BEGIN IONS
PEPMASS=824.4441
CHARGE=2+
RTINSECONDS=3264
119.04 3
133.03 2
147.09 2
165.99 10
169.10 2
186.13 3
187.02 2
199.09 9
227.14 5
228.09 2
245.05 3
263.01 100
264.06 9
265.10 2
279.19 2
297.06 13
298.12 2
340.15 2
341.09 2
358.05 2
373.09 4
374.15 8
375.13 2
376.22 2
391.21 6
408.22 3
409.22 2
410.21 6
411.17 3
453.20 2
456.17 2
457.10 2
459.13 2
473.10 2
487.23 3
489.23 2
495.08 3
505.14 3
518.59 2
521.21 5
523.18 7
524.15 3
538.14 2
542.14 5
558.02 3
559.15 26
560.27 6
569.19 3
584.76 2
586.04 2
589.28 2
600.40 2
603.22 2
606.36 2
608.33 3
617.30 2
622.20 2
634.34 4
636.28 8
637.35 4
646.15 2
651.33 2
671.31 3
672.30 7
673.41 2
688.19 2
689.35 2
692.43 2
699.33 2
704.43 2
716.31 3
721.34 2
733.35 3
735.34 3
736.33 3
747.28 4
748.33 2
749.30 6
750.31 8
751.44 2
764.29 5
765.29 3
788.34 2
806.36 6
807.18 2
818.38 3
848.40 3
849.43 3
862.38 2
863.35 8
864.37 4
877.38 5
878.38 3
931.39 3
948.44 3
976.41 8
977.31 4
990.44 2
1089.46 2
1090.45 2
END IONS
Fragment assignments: y2 = 263.01, y3 = 391.21, y5 = 559.15, y6 = 672.30, b2 = 227.14, b5 = 569.19, b6 = 716.31, b7 = 863.35, b8 = 976.41, b9 = 1089.46, y2-H2O = 245.05, y3-H2O = 373.09, y5-NH3 = 542.14, b6-NH3 = 699.33, a2 = 199.09, y5 isotope = 560.27, y6 isotope = 673.41, b7 isotope = 864.37, b8 isotope = 977.31
Top hit: LLVQDFFLLPAQP[Oxidation]M, probability 50%; alternatively LLVQDFFLLPAQPM[Oxidation], probability 45%
Localization is not certain.
Measured neutral mass: 1646.874 Da

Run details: Sample origin: Homo sapiens. The enzyme used for digestion was trypsin. MS/MS on Orbitrap Fusion Lumos, fragmentation by HCD. MS2 resolution: low (0.5 m/z tolerance).